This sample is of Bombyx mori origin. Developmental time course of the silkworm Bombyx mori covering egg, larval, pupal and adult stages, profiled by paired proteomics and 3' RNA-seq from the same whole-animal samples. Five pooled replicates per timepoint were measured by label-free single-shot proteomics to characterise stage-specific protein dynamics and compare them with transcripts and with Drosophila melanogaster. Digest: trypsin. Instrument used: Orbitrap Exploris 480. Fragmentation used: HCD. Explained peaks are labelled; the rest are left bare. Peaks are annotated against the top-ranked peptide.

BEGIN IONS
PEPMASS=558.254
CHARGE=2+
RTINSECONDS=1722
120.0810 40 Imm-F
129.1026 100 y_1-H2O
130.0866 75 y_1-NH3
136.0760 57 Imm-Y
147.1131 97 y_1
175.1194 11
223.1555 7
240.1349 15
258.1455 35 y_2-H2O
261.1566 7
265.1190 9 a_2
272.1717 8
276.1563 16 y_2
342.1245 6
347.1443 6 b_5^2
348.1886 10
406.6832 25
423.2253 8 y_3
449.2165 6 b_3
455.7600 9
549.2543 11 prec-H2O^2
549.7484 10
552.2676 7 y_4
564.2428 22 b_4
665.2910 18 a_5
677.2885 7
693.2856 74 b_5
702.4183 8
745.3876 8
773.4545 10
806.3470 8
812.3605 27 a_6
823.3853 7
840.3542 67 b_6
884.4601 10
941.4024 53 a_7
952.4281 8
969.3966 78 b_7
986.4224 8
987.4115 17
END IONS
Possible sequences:
1. YERDEFEK, very strong, 99%
PTMs: none
Molecular formula: C49H70N12O18
Calculated monoisotopic mass: 1114.4931 Da
Intensity explained: 80%
Cleavages seen: 5 of 7
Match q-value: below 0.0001
Measured neutral mass: 1114.493 Da
Order not fixed by the main ion series: Y1-R3
Likely also present: M[+15.9949]GHAGAIISGGK, charge 2, m/z 557.79; its peaks: y_3 261.1566, b_3 342.1245, y_4 348.1886, y_8 702.4183, y_9 773.4545